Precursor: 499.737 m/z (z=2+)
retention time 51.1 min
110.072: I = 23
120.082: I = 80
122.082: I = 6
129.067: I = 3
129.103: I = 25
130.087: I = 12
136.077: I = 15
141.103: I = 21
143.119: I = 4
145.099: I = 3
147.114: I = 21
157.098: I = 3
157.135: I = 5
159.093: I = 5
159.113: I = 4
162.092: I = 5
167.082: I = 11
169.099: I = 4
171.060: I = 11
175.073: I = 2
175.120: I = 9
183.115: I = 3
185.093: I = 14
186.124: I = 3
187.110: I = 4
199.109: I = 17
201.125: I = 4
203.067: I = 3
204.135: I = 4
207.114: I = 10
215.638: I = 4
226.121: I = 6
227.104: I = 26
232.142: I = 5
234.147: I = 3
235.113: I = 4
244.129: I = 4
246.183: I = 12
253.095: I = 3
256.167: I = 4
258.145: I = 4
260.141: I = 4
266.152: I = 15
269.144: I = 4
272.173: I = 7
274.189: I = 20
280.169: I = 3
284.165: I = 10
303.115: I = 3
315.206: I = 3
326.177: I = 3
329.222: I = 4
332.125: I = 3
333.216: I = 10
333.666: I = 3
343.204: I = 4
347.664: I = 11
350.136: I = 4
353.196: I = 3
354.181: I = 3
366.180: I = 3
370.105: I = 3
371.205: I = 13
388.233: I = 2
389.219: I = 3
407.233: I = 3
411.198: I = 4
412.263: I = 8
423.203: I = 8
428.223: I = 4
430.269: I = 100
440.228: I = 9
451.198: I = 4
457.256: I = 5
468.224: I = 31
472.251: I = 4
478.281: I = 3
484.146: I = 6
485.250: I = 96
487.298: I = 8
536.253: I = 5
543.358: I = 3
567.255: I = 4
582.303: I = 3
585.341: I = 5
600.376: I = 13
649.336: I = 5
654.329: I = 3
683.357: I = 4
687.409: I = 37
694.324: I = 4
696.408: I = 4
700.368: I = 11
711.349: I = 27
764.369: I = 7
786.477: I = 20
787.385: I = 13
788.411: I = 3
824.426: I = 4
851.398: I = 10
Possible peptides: {"FSDIM[+15.9949]DVR": "99%"}
Modified residues: oxidation on M5 | Chemical formula: C42H67N11O15S | Theoretical neutral mass: 997.4539 Da | Matched intensity: 18% | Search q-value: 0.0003 | Species: Bombyx mori | Precursor neutral mass: 997.459 Da | Residues the ladder does not order: none
Annotation: 120.08 Imm-F; 274.19 y(2); 371.21 y(3)-H2O; 700.37 y(6)-CH4SO; 207.11 a(2); 851.40 y(7); 175.12 y(1); 764.37 y(6); 585.34 y(5)-CH4SO; 649.34 y(5); 536.25 y(4); 350.14 b(3); 472.25 y(4)-CH4SO; 332.13 b(3)-H2O; 389.22 y(3)

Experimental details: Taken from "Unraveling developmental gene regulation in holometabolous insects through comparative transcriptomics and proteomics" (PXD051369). The sample was taken from Bombyx mori. Experimental condition: material: whole animal; time: egg, freshly laid (white); stage: egg. Protein digestion was performed with trypsin. The spectra come from Orbitrap Exploris 480, and fragmentation was by HCD.